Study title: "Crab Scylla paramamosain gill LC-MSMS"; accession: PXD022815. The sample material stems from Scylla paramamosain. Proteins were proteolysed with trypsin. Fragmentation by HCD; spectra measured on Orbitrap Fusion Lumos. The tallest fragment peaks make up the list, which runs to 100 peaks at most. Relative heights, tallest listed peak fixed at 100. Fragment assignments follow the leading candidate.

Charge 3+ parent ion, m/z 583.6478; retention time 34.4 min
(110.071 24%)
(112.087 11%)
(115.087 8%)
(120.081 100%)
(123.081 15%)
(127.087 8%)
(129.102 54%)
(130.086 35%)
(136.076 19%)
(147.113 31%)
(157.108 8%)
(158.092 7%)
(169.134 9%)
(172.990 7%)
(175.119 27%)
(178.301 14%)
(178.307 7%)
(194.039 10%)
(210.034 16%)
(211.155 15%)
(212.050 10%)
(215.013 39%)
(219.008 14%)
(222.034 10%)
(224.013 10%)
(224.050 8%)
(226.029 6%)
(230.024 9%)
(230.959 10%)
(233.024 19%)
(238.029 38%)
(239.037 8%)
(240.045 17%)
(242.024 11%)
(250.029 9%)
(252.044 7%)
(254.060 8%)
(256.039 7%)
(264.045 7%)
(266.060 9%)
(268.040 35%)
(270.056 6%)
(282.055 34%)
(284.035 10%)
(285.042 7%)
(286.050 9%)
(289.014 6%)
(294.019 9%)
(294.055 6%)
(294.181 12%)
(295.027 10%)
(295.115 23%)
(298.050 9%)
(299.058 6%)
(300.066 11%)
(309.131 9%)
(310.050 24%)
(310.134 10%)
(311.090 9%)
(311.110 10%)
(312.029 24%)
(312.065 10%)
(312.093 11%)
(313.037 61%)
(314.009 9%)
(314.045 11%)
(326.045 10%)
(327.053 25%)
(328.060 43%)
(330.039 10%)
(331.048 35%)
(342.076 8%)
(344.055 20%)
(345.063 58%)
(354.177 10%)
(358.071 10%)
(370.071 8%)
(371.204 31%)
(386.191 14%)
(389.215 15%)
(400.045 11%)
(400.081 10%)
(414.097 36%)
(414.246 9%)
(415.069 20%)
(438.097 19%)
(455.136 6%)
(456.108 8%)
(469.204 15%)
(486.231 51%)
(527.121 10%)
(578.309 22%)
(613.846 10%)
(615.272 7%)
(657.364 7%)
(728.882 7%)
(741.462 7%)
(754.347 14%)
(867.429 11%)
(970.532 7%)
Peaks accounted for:
y1: 147.113
y2: 294.181
b3: 371.204
b4: 486.231
b5: 615.272
b6++: 386.191
b10++: 578.309
y1-H2O: 129.102
y1-NH3: 130.086
b2-NH3++: 120.081
b3-NH3: 354.177
b4-NH3: 469.204
b6-NH3: 754.347
b7-NH3: 867.429
imm(R-NH3): 112.087
Ranked matches:
#1 RVDDERIITGVSNFK, 99%
Mods: none
Formula: C75H125N23O25
Calculated mass: 1747.9217 Da
Error: -0.1 ppm
Matched intensity: 25%
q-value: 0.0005
Neutral mass: 1747.922 Da